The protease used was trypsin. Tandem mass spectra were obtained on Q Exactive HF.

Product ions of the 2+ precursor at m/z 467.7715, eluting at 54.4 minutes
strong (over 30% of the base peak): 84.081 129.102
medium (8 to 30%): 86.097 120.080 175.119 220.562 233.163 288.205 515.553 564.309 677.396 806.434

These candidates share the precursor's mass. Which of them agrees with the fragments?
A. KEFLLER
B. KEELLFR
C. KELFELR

Answer: C
Matched ions (b and y): 3 for A, 3 for B and 5 for C.

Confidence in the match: 99%
Assigned peaks: imm K-NH3 84.08; imm L/I 86.10; imm F 120.08; y1+ 175.12; y2+ 288.21; y4+ 564.31; y5+ 677.40; y6+ 806.43